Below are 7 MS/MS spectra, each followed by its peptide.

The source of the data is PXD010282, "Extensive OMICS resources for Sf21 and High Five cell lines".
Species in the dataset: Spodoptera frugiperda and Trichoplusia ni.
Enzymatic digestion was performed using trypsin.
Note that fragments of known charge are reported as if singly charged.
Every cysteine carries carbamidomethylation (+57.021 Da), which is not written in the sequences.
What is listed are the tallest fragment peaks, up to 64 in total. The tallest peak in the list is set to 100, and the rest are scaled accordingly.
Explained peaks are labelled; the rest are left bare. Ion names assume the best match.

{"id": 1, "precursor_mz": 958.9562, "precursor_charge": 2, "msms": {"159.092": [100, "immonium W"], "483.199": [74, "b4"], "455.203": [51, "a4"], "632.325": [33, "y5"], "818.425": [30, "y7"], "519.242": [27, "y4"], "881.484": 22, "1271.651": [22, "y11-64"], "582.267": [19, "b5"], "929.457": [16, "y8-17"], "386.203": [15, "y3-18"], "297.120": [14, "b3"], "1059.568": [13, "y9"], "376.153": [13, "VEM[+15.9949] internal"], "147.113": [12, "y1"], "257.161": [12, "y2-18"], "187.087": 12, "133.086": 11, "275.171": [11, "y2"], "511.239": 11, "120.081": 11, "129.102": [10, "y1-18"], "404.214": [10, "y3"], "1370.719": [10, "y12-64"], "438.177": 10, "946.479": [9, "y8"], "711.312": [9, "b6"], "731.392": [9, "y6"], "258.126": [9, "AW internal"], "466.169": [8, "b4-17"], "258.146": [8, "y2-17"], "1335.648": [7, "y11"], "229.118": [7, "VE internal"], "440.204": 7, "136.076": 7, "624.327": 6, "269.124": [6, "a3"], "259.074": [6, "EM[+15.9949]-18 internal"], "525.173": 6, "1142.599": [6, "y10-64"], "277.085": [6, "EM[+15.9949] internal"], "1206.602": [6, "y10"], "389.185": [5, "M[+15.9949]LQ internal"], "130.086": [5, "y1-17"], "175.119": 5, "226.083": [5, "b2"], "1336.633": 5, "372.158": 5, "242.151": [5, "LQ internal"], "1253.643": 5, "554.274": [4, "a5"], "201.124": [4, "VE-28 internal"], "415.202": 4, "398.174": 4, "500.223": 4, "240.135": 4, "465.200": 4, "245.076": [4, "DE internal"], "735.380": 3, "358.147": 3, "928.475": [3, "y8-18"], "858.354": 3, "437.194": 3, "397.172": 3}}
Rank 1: [-17.0265]-QNAWVEM[+15.9949]LQSVLDEQK
Confidence: confident, 99%
Modifications: cyclisation to pyroglutamate on the N-terminus and oxidation on M7 | Calculated monoisotopic mass: 1915.8986 Da | Bonds covered: 14 of 15 | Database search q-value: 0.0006 | Precursor neutral mass: 1915.898 Da | Order not fixed by the main ion series: Q1-N2

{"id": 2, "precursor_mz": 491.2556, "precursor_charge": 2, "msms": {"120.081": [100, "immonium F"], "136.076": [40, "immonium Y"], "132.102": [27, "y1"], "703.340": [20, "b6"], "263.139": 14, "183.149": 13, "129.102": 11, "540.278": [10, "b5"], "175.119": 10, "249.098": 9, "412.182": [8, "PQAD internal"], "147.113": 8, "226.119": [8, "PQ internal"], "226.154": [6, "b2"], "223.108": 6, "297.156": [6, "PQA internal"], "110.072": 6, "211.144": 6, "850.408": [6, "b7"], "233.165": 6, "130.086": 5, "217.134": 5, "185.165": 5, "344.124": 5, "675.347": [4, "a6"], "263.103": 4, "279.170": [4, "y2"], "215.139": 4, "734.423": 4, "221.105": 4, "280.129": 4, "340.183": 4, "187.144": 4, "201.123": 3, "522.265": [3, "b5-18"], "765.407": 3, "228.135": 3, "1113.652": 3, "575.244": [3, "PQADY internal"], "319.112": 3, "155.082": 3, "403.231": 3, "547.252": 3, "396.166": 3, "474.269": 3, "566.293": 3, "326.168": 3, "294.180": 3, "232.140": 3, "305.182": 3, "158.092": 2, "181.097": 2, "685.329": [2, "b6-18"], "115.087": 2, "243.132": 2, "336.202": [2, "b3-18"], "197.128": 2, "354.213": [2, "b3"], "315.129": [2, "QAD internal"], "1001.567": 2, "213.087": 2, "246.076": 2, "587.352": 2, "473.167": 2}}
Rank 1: KPQADYFL
Confidence: probable, 95%
Modifications: none | Calculated monoisotopic mass: 980.4967 Da | Bonds covered: 5 of 7 | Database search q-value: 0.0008 | Precursor neutral mass: 980.497 Da | Order not fixed by the main ion series: K1-P2, A4-D5

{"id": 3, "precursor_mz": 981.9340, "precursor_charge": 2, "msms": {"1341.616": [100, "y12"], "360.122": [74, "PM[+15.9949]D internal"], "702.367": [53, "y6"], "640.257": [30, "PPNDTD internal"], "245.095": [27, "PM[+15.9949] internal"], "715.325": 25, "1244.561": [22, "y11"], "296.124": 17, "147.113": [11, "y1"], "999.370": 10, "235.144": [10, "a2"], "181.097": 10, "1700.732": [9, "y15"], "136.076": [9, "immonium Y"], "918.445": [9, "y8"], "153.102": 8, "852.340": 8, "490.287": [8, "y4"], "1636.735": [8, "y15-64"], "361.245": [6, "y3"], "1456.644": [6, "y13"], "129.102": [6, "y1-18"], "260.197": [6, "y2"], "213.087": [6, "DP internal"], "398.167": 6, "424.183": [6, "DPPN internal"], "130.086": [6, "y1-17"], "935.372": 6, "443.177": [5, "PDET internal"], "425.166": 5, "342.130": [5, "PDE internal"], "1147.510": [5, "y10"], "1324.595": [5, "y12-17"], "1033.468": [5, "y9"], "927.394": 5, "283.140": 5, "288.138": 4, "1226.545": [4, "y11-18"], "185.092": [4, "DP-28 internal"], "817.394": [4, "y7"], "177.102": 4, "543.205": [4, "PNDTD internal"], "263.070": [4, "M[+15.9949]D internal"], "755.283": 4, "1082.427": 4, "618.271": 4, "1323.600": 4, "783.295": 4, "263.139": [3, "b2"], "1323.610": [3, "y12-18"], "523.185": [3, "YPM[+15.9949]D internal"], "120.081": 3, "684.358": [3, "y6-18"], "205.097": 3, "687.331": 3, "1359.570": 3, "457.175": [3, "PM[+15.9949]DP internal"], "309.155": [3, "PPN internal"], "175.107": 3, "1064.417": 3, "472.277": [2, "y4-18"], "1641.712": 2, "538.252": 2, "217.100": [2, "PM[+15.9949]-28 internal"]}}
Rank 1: VYPM[+15.9949]DPPNDTDPDETIK
Confidence: confident, 99%
Modifications: oxidation on M4 | Calculated monoisotopic mass: 1961.8564 Da | Bonds covered: 13 of 16 | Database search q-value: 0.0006 | Precursor neutral mass: 1961.853 Da | Order not fixed by the main ion series: V1-Y2, P3-M4, P12-D13

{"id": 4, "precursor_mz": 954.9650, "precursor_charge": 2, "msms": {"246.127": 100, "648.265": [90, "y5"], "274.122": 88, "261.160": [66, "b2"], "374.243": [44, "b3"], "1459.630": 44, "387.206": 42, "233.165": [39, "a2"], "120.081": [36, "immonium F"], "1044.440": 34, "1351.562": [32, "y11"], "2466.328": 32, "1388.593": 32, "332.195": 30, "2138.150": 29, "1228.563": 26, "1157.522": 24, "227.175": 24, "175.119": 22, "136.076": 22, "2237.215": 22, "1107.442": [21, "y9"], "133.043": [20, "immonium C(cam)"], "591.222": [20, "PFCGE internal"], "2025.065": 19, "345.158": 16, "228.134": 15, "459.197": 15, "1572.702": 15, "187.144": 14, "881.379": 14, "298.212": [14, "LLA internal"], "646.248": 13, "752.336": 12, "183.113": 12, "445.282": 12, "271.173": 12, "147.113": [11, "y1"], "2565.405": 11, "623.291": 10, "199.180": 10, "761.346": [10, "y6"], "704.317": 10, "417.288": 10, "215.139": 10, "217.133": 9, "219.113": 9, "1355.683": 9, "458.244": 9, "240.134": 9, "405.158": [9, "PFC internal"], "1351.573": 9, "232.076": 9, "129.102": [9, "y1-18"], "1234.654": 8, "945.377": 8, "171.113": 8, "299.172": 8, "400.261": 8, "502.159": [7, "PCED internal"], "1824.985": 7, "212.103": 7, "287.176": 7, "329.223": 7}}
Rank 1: FILLAPFCGEIPCEDK
Confidence: probable, 90%
Modifications: only the fixed ones | Calculated monoisotopic mass: 1907.9161 Da | Bonds covered: 7 of 15 | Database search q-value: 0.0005 | Precursor neutral mass: 1907.915 Da | Order not fixed by the main ion series: F1-I2, L4-A5, P6-F7, C8-E10, P12-D15

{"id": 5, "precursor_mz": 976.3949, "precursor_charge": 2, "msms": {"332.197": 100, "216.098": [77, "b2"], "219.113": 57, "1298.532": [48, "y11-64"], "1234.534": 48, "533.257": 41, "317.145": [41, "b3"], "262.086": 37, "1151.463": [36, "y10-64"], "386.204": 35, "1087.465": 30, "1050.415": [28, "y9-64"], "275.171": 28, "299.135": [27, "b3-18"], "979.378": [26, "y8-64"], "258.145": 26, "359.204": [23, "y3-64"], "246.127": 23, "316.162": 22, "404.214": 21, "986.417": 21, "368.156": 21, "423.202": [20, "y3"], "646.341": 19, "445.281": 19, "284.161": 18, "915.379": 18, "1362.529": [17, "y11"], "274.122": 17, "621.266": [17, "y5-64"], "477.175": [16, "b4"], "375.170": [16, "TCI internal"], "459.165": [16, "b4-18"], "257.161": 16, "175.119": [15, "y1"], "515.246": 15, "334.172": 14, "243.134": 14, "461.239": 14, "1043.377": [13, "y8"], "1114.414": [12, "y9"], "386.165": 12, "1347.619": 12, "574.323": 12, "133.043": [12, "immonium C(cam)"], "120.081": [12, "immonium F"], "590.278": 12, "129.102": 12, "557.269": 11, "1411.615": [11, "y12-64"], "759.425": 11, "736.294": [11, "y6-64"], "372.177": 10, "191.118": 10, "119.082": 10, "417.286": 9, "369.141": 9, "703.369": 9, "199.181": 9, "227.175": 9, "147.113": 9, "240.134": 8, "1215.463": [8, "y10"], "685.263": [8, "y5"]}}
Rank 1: TNTCIFTANEDM[+15.9949]DTM[+15.9949]R
Confidence: confident, 99%
Modifications: oxidation on M12 and oxidation on M15 | Calculated monoisotopic mass: 1950.7758 Da | Bonds covered: 10 of 15 | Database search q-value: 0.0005 | Precursor neutral mass: 1950.775 Da | Order not fixed by the main ion series: T1-N2, N9-D11, M12-D13, T14-M15

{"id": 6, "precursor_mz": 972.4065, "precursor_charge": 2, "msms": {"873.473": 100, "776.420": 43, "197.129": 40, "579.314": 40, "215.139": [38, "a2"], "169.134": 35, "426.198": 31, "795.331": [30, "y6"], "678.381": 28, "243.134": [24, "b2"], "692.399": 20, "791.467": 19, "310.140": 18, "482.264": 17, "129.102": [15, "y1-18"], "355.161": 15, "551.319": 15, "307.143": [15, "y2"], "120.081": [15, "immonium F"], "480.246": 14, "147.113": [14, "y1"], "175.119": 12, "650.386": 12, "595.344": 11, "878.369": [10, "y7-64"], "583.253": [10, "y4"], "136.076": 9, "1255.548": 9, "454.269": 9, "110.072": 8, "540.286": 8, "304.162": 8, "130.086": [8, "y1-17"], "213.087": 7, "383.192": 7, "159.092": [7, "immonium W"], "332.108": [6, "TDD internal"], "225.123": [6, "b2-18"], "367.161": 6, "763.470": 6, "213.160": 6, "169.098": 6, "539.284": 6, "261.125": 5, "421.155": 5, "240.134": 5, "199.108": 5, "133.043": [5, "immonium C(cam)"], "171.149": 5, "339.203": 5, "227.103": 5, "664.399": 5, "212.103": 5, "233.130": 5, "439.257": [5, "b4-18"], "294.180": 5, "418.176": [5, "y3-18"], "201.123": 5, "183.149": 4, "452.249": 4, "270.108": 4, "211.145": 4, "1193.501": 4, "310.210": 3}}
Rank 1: ELLTDDWEM[+15.9949]PDFECK
Confidence: probable, 90%
Modifications: oxidation on M9 | Calculated monoisotopic mass: 1942.7965 Da | Bonds covered: 5 of 14 | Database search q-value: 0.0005 | Precursor neutral mass: 1942.798 Da | Order not fixed by the main ion series: E1-L2, L3-M9, P10-D11, F12-E13

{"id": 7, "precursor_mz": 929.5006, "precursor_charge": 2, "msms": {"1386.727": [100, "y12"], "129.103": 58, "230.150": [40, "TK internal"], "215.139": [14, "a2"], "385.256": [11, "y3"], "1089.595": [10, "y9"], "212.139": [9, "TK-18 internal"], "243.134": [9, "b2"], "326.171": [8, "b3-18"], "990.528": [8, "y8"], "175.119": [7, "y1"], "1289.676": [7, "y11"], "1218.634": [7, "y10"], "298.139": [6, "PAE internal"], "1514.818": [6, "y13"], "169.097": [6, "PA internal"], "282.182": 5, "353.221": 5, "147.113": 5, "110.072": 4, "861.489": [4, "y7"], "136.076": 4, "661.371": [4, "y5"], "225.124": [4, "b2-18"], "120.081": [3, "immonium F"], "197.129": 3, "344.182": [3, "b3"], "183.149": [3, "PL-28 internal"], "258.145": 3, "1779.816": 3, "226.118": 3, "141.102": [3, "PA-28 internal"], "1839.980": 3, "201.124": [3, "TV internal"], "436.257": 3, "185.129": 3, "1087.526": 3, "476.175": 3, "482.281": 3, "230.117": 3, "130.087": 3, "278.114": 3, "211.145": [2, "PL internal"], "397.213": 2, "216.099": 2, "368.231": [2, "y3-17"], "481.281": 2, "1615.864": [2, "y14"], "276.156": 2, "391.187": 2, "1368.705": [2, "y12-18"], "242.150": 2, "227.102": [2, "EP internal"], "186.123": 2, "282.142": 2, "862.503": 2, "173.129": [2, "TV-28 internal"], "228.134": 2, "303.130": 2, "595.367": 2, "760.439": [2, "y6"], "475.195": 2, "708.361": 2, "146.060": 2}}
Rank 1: EITKPAEVETVFEPLR
Confidence: confident, 99%
Modifications: none | Calculated monoisotopic mass: 1856.9884 Da | Bonds covered: 12 of 15 | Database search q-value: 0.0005 | Precursor neutral mass: 1856.987 Da | Order not fixed by the main ion series: E1-I2, F12-E13, P14-L15